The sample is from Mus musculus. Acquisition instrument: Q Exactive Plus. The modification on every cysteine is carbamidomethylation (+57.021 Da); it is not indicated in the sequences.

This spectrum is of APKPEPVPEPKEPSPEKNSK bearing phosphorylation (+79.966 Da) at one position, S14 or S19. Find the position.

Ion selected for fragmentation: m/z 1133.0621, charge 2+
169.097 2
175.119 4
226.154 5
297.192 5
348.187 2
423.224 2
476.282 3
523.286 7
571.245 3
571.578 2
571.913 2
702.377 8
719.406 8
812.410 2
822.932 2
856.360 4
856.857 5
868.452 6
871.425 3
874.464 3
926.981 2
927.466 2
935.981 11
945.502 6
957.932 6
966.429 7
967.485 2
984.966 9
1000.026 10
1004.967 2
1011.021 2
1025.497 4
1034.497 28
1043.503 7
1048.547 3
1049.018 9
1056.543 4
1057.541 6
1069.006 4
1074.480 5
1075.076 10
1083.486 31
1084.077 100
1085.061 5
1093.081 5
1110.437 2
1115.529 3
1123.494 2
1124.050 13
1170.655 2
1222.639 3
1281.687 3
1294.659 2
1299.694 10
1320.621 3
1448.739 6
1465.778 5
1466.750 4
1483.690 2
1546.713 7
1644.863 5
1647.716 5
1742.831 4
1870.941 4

Position of the modification: S14. Written out: APKPEPVPEPKEPS[+79.9663]PEKNSK. The ion evidence from y3 at 348.187 and y4 at 476.282 matches a modified S14 and not a modification on S19.

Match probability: 99%
Peak assignments: 1084.077 (parent-H3PO4++), 1124.050 (parent-H2O++), 935.981 (y17-H3PO4++), 1000.026 (y18-H3PO4++), 1299.694 (b12), 984.966 (y17++), 1049.018 (y18++), 702.377 (y6), 719.406 (b7), 966.429 (y8), 1546.713 (y13), 523.286 (b5), 1448.739 (y13-H3PO4), 945.502 (b9), 868.452 (y8-H3PO4), 1465.778 (b14-H3PO4), 1644.863 (y15-H3PO4), 226.154 (internal PK), 297.192 (b3), 1870.941 (y17-H3PO4), 1742.831 (y15), 1222.639 (y11-H3PO4), 1048.547 (y19-H3PO4++), 1320.621 (y11), 476.282 (y4), 1281.687 (b12-H2O), 169.097 (b2), 348.187 (y3), 1011.021 (b19-H3PO4++), 423.224 (internal PEPV), 1170.655 (b11), 822.932 (y15-H3PO4++)